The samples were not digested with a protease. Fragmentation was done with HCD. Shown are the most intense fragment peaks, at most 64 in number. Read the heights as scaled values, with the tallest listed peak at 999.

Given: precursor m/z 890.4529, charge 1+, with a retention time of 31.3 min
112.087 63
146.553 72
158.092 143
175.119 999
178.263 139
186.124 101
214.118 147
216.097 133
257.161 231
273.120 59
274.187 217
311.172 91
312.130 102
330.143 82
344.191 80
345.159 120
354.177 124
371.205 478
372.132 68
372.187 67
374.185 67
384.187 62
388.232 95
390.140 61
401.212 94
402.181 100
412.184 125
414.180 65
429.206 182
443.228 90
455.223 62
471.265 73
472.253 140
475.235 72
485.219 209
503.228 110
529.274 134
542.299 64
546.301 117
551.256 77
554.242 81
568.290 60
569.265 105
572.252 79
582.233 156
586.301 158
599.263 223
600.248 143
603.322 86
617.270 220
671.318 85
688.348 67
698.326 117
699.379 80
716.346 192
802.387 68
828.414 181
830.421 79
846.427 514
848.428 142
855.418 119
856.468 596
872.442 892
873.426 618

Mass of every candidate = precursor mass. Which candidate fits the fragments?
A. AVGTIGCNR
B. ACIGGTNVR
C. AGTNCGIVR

B, ACIGGTNVR.

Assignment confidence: 0.99
What each peak is: 112.087 [immonium R-17]; 175.119 [y1]; 186.124 [internal NV-28]; 214.118 [internal NV]; 216.097 [internal TN]; 273.120 [internal GTN]; 274.187 [y2]; 330.143 [internal GGTN]; 345.159 [b4]; 372.187 [internal GTNV]; 374.185 [a5]; 388.232 [y3]; 402.181 [b5]; 471.265 [y4-18]; 472.253 [y4-17]; 475.235 [a6]; 485.219 [b6-18]; 503.228 [b6]; 529.274 [y5-17]; 546.301 [y5]; 586.301 [y6-17]; 599.263 [b7-18]; 600.248 [b7-17]; 603.322 [y6]; 617.270 [b7]; 688.348 [a8]; 698.326 [b8-18]; 699.379 [y7-17]; 716.346 [b8]; 802.387 [y8-17]; 872.442 [parent-18]; 873.426 [parent-17]